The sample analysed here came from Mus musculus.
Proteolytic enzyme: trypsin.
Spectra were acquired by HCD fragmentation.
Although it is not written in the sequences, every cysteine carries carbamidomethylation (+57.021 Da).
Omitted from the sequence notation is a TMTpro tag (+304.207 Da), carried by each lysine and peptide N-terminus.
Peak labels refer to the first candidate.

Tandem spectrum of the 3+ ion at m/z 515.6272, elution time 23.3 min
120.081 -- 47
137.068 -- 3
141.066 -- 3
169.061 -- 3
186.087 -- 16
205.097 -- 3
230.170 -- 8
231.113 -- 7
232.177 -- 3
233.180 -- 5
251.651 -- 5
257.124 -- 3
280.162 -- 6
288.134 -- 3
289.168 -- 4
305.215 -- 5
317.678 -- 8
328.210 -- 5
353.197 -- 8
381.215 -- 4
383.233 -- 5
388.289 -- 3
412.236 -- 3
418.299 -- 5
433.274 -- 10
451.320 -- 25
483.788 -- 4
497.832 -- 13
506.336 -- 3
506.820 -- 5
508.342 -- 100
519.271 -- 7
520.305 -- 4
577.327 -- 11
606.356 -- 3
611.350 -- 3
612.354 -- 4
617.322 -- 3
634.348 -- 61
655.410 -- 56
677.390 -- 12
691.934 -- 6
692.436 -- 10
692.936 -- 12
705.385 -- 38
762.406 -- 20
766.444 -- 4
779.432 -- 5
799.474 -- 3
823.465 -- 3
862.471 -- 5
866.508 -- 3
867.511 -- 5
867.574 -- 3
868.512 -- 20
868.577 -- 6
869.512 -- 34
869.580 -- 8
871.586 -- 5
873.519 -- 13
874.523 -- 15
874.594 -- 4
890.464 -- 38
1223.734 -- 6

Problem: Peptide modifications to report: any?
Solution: No, none to report.

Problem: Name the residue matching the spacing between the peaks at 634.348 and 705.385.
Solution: A gap of 71.037 fits alanine (A), residue mass 71.037.

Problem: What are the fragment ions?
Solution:
m/z 451.32: y1
m/z 508.34: y2
m/z 655.41: y3
m/z 328.21: y3^2
m/z 433.27: b1
m/z 520.31: b2
m/z 577.33: b3
m/z 634.35: b4
m/z 705.39: b5
m/z 762.41: b6
m/z 890.46: b7
m/z 766.44: y4-NH3
m/z 823.47: y5-NH3
m/z 412.24: y5-NH3^2
m/z 617.32: b4-NH3
m/z 606.36: a4
m/z 677.39: a5
m/z 862.47: a7
m/z 186.09: internal-GQ
m/z 205.10: internal-FG
m/z 257.12: internal-AGQ
m/z 120.08: imm. F
m/z 305.22: intact tag

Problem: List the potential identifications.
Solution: {"QSGGAGQFGK": "99%"}

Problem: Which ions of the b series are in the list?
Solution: b1, b2, b3, b4, b5, b6 and b7.

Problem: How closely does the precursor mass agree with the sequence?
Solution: Theoretical m/z = 515.6274, thus error = -0.4 ppm.